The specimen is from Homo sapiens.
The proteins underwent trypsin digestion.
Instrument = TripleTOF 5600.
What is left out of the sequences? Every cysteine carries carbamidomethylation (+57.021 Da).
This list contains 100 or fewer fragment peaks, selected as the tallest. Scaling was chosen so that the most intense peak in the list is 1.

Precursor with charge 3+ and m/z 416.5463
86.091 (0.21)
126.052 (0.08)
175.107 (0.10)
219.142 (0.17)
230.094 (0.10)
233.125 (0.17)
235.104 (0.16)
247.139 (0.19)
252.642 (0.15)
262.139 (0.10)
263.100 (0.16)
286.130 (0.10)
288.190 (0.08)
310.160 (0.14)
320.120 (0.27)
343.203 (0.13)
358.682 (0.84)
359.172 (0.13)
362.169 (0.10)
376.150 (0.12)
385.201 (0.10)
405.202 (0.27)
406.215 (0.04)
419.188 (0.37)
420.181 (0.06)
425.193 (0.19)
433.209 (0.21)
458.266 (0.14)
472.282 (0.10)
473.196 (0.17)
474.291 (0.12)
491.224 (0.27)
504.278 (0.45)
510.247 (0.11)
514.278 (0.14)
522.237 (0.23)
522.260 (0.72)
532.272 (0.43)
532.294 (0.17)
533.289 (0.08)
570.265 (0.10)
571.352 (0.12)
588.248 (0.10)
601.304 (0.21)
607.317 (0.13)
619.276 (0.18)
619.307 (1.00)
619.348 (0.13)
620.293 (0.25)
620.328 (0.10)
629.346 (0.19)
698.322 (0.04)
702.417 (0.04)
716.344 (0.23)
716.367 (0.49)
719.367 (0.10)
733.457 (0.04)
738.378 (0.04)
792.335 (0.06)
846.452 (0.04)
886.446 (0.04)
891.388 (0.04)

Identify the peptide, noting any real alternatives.
VFDGIPPPYDK
Certainty: 99%

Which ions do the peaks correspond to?
262.139: y2
310.160: y5²⁺
320.120: internal-FDG
358.682: y6²⁺
362.169: b3
376.150: internal-PYD
406.215: y7-H2O²⁺
419.188: b4
433.209: internal-FDGI
504.278: a5
522.260: y4
532.272: b5
601.304: y5-H2O
619.307: y5
716.367: y6

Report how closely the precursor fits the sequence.
Against the calculated m/z of 416.5484, the error is -5.1 ppm.

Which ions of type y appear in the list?
y2, y4, y5 and y6.